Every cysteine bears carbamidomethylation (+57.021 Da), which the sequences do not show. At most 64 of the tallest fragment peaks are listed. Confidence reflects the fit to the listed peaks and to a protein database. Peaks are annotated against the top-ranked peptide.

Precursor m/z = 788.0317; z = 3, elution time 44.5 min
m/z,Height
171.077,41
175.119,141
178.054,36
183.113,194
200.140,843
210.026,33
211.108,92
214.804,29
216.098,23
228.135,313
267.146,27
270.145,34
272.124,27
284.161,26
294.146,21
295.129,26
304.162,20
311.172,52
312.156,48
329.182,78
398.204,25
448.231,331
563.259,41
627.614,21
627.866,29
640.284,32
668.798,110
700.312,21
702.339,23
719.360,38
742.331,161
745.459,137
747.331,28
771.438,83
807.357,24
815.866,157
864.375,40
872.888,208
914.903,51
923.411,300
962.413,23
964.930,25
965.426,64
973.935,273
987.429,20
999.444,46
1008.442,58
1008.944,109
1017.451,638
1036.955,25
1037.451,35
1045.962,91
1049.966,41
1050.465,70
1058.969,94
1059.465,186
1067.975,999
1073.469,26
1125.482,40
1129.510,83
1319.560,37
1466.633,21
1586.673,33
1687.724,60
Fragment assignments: 175.119 [y1], 200.140 [a2], 211.108 [b2-NH3], 216.098 [TN internal], 228.135 [b2], 311.172 [b3-H2O], 312.156 [b3-NH3], 329.182 [b3], 398.204 [b4-H2O], 448.231 [y3], 563.259 [y4], 640.284 [y9++], 668.798 [y10++], 702.339 [y5-NH3], 719.360 [y5], 742.331 [y11++], 807.357 [y12-NH3++], 815.866 [y12++], 864.375 [y13-NH3++], 872.888 [y13++], 914.903 [y14-NH3++], 923.411 [y14++], 962.413 [y7-NH3], 964.930 [y15-H2O++], 965.426 [y15-NH3++], 973.935 [y15++], 1008.442 [y16-H2O++], 1008.944 [y16-NH3++], 1017.451 [y16++], 1058.969 [y17-H2O++], 1059.465 [y17-NH3++], 1067.975 [y17++], 1125.482 [y8-NH3], 1319.560 [y10-NH3], 1466.633 [y11-NH3]
Interpretation: NLTSTTNFFGHYMERDWSR
Est. probability: 99%
Mods: none
Elemental formula: C104H148N30O32S
Share of listed intensity explained: 81%
Bonds covered: 13 of 18
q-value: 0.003
Protein match: Putative Iron(III) dicitrate transport protein FecA (NITINOP_1884, A0A0S4KUJ1)
Protein positions: 332-350
Taxon: Candidatus Nitrospira
Termini: one end was not made by the enzyme

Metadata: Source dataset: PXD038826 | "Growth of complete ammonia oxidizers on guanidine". The sample was obtained from Candidatus Nitrospira inopinata. Peptides were produced with trypsin as the protease. The fragmentation method was HCD, and the measurements were made on Q Exactive HF.